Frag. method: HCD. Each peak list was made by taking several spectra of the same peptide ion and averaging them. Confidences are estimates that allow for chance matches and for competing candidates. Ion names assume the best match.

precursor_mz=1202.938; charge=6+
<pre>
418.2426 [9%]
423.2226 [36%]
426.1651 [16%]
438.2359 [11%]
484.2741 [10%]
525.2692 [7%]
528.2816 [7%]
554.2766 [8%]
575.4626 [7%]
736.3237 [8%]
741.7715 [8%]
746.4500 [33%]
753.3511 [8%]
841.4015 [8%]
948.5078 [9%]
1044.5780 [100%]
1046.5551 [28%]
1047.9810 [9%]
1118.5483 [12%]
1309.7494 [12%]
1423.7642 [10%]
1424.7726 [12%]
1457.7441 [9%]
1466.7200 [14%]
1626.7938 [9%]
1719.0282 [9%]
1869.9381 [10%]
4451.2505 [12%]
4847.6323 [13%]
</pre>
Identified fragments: y3 +DKR (418.2426), y6 +TKV (746.4500), y9 +PSN (1044.5780), y11 +HK (1309.7494), y12 +N[Deamidated] (1424.7726), y26++ (1466.7200), b3 +DYF (426.1651), y26-H2O++ (1457.7441), int. PEPV (423.2226), int. PVTVS (484.2741), int. PSNTK (528.2816)
Possible peptides: {"DYFPEPVTVSWNSGALTSGVHTFPAVLQSSGLYSLSSVVTVPSSSLGTQTYIC[Carbamidomethyl]NVN[Deamidated]HKPSNTKVDKR": "30%", "DYFPEPVTVSWNSGALTSGVHTFPAVLQSSGLYSLSSVVTVPSSSLGTQ[Deamidated]TYIC[Carbamidomethyl]NVNHKPSNTKVDKR": "15%", "DYFPEPVTVSWNSGALTSGVHTFPAVLQSSGLYSLSSVVTVPSSSLGTQTYIC[Carbamidomethyl]N[Deamidated]VNHKPSNTKVDKR": "10%"}
Positional isomers that this scan does not fully resolve.